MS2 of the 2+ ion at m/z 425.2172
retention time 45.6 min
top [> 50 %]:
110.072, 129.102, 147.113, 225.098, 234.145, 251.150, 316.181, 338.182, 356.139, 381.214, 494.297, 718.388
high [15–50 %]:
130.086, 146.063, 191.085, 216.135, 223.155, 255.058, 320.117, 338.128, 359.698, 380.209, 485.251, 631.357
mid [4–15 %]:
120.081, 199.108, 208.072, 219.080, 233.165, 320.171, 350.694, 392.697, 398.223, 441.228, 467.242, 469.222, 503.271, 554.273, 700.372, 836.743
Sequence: MSHLFSK
Match probability: 0.99
Mods: none
Monoisotopic mass: 848.4215 Da
Intensity explained: 85%
Bond coverage: 6 of 6
From protein: Integrator complex subunit 1 (INTS1, Q8N201)
Residues: 1100-1106
Organism: Homo sapiens
Neutral mass: 848.420 Da
Order not shown by the fragments: none
Identified fragments: imm(H) 110.072; imm(F) 120.081; y1-H2O 129.102; y1-NH3 130.086; y1 147.113; a2 191.085; y2-H2O 216.135; b2 219.080; internal HL-CO 223.155; internal SH 225.098; y2 234.145; internal HL 251.150; y5++ 316.181; internal SHL-H2O 320.171; b3-H2O 338.128; internal SHL 338.182; y6-H2O++ 350.694; b3 356.139; y6++ 359.698; y3 381.214; a4 441.228; b4 469.222; internal SHLF 485.251; y4 494.297; y5 631.357; y6-H2O 700.372; y6 718.388

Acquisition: The sample was prepared from Homo sapiens. Fragmented by HCD.